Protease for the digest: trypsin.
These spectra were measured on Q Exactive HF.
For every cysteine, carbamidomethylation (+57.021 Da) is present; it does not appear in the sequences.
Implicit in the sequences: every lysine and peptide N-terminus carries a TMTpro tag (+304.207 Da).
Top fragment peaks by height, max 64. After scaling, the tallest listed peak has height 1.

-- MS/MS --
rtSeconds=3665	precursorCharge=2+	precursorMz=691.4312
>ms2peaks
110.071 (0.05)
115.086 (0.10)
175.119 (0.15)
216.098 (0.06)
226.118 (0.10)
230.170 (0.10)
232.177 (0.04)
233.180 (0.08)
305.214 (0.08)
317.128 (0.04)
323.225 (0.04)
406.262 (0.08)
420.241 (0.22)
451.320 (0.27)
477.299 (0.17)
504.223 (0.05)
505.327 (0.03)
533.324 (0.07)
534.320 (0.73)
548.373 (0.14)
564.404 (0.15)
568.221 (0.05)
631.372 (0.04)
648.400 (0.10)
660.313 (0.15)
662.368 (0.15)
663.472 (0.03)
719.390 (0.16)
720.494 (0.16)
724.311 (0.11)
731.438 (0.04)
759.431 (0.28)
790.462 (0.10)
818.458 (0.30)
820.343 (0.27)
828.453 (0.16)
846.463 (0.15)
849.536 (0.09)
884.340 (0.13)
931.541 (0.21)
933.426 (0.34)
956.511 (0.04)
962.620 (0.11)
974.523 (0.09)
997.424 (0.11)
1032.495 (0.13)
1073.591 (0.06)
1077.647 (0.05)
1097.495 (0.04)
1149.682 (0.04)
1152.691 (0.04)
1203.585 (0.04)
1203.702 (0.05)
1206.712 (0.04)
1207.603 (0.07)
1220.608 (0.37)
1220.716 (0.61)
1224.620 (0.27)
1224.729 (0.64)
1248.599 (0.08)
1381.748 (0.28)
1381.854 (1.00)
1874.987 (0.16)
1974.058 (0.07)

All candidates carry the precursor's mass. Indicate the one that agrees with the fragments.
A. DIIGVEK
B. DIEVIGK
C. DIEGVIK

Option C, DIEGVIK. b and y ions with a match: 6 for A, 8 for B and 12 for C.

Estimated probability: 99%
Peak annotations: 305.214 [tag ion], 420.241 [b1], 451.320 [y1], 505.327 [a2], 533.324 [b2], 564.404 [y2], 662.368 [b3], 663.472 [y3], 719.390 [b4], 720.494 [y4], 790.462 [a5], 818.458 [b5], 849.536 [y5], 931.541 [b6], 962.620 [y6], 1381.854 [precursor]